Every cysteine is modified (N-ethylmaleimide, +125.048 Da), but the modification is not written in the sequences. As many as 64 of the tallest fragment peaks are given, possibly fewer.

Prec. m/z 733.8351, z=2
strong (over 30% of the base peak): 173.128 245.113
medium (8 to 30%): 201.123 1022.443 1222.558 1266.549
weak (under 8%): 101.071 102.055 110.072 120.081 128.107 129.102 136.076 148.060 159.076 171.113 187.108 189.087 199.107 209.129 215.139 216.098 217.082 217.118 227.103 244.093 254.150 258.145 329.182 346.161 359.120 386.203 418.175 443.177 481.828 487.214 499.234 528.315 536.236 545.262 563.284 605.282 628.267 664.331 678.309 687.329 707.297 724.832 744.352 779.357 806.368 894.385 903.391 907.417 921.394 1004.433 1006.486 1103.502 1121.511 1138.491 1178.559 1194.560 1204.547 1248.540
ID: TVGADDKGYVDTPE - very strong
Modified residues: none
Calculated monoisotopic mass: 1465.6573 Da
Cleavages seen: 10 of 13
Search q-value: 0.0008
From protein: Cathepsin L-like (cpl-1, O45734)
Stretches of unproven order: T1-V2, D5-K7
Marked peaks: Imm-E at 102.055 | Imm-Y at 136.076 | y1 at 148.060 | int. TP-CO at 171.113 | a2 at 173.128 | int. DT-CO at 189.087 | int. TP at 199.107 | b2 at 201.123 | int. DT at 217.082 | y2-H2O at 227.103 | int. GAD at 244.093 | y2 at 245.113 | b3 at 258.145 | b4 at 329.182 | y3 at 346.161 | int. GADD at 359.120 | y4-H2O at 443.177 | b7 at 687.329 | parent-H2O++ at 724.832 | b8 at 744.352 | b9 at 907.417 | b10 at 1006.486 | b11-H2O at 1103.502 | b11 at 1121.511 | y10 at 1138.491 | a12 at 1194.560 | b12-H2O at 1204.547 | b12 at 1222.558 | y12-H2O at 1248.540 | y12 at 1266.549

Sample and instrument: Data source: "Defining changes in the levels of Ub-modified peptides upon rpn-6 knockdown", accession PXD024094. Sample origin: Caenorhabditis elegans. Study of how proteasome loss changes ubiquitinated peptides in young adult Caenorhabditis elegans. Day-5 adult worms were fed control vector RNAi or rpn-6 RNAi, and diGly-modified peptides were enriched and quantified label-free. Worms lysed in urea, trypsin digested, diGly (K-ε-GG) antibody enrichment of Ub-peptides, C18 StageTip cleanup, label-free LC-MS/MS on Q Exactive Plus. The sample: material: whole worms; genotype: wild type; time: day 5 of adulthood; extract: diGly (K-ε-GG) peptide enrichment; treatment: vector RNAi (control). Digest: trypsin. Fragmentation technique: HCD.